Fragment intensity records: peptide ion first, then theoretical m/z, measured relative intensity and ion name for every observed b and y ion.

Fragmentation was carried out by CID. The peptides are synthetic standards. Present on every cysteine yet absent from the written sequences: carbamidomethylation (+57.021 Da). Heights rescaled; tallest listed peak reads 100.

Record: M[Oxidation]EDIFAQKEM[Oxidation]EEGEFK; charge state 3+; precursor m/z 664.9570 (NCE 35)
mz:277.085 int:7 b_2+
mz:294.181 int:9 y_2+
mz:392.112 int:14 b_3+
mz:423.224 int:2 y_3+
mz:443.187 int:3 y_7++
mz:480.245 int:4 y_4+
mz:505.196 int:11 b_4+
mz:507.708 int:1 y_8++
mz:554.753 int:2 b_9++
mz:571.755 int:11 y_9++
mz:609.288 int:5 y_5+
mz:628.270 int:5 b_10++
mz:635.785 int:10 y_10++
mz:652.265 int:4 b_5+
mz:671.303 int:10 y_11++
mz:692.792 int:1 b_11++
mz:723.302 int:2 b_6+
mz:738.330 int:4 y_6+
mz:744.837 int:100 y_12++
mz:757.313 int:1 b_12++
mz:801.379 int:35 y_13++
mz:850.345 int:10 b_14++
mz:851.360 int:5 b_7+
mz:858.893 int:76 y_14++
mz:885.366 int:4 y_7+
mz:923.879 int:11 b_15++
mz:1014.408 int:5 y_8+
mz:1142.503 int:2 y_9+

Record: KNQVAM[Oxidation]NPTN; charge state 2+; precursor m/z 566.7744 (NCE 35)
mz:234.108 int:6 y_2+
mz:243.145 int:2 b_2+
mz:271.158 int:4 b_5++
mz:331.161 int:69 y_3+
mz:344.676 int:2 b_6++
mz:371.204 int:2 b_3+
mz:401.697 int:4 b_7++
mz:445.204 int:92 y_4+
mz:470.272 int:15 b_4+
mz:500.748 int:96 b_9++
mz:541.309 int:100 b_5+
mz:592.240 int:94 y_5+
mz:663.277 int:12 y_6+
mz:688.345 int:98 b_6+
mz:802.388 int:92 b_7+
mz:1000.488 int:38 b_9+
mz:1004.447 int:2 y_9+

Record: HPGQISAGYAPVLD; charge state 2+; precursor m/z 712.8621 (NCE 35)
mz:235.119 int:1 b_2+
mz:247.129 int:4 y_2+
mz:443.250 int:36 y_4+
mz:514.287 int:15 y_5+
mz:533.283 int:4 b_5+
mz:540.267 int:4 b_11++
mz:589.801 int:30 b_12++
mz:620.315 int:2 b_6+
mz:646.343 int:100 b_13++
mz:677.350 int:2 y_6+
mz:691.352 int:4 b_7+
mz:734.372 int:2 y_7+
mz:748.374 int:2 b_8+
mz:805.409 int:2 y_8+
mz:892.441 int:3 y_9+
mz:911.437 int:17 b_9+
mz:982.474 int:62 b_10+
mz:1178.595 int:13 b_12+

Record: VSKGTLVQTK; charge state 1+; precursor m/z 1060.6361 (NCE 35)
mz:376.219 int:9 y_3+
mz:473.272 int:4 b_5+
mz:475.287 int:33 y_4+
mz:586.356 int:35 b_6+
mz:588.372 int:19 y_5+
mz:685.424 int:100 b_7+
mz:689.419 int:18 y_6+
mz:746.441 int:79 y_7+
mz:813.483 int:73 b_8+
mz:874.536 int:67 y_8+
mz:914.531 int:78 b_9+
mz:961.568 int:16 y_9+

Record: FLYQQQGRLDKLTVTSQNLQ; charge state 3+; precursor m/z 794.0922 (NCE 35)
mz:260.160 int:2 y_2+
mz:261.160 int:2 b_2+
mz:502.262 int:2 y_4+
mz:511.264 int:1 b_8++
mz:552.282 int:1 b_4+
mz:567.806 int:2 b_9++
mz:589.294 int:2 y_5+
mz:623.836 int:2 y_11++
mz:625.320 int:2 b_10++
mz:680.340 int:4 b_5+
mz:689.367 int:6 b_11++
mz:690.342 int:11 y_6+
mz:745.909 int:50 b_12++
mz:758.428 int:5 y_13++
mz:786.939 int:2 y_14++
mz:808.399 int:2 b_6+
mz:845.967 int:14 b_14++
mz:850.968 int:3 y_15++
mz:890.458 int:3 y_8+
mz:896.491 int:12 b_15++
mz:914.997 int:5 y_16++
mz:940.007 int:6 b_16++
mz:979.027 int:6 y_17++
mz:1003.542 int:11 y_9+
mz:1021.521 int:2 b_8+
mz:1060.558 int:14 y_18++
mz:1061.058 int:46 b_18++
mz:1117.100 int:7 y_19++
mz:1117.600 int:100 b_19++
mz:1134.605 int:3 b_9+
mz:1246.664 int:1 y_11+
mz:1249.632 int:3 b_10+

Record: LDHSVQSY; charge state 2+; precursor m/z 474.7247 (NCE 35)
mz:182.081 int:41 y_1+
mz:269.113 int:75 y_2+
mz:340.672 int:2 b_6++
mz:366.177 int:6 b_3+
mz:384.188 int:14 b_7++
mz:397.172 int:9 y_3+
mz:453.209 int:3 b_4+
mz:552.278 int:15 b_5+
mz:680.336 int:100 b_6+
mz:767.368 int:48 b_7+

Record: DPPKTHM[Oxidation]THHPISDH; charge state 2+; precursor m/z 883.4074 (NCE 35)
mz:568.273 int:2 y_5+
mz:748.359 int:14 b_13++
mz:777.368 int:3 y_13++
mz:805.873 int:6 b_14++
mz:825.894 int:100 y_14++
mz:842.390 int:2 y_7+

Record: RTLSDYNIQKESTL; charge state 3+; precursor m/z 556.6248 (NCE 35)
mz:233.150 int:5 y_2+
mz:320.182 int:2 y_3+
mz:353.193 int:9 y_6++
mz:368.685 int:4 b_6++
mz:409.735 int:11 y_7++
mz:425.706 int:15 b_7++
mz:449.224 int:4 y_4+
mz:466.756 int:7 y_8++
mz:482.248 int:78 b_8++
mz:546.278 int:22 b_9++
mz:548.288 int:5 y_9++
mz:573.299 int:7 b_5+
mz:577.319 int:22 y_5+
mz:610.325 int:5 b_10++
mz:674.846 int:11 b_11++
mz:705.378 int:67 y_6+
mz:705.859 int:22 y_12++
mz:718.362 int:27 b_12++
mz:736.362 int:5 b_6+
mz:768.886 int:100 b_13++
mz:818.462 int:9 y_7+
mz:850.405 int:27 b_7+
mz:963.489 int:5 b_8+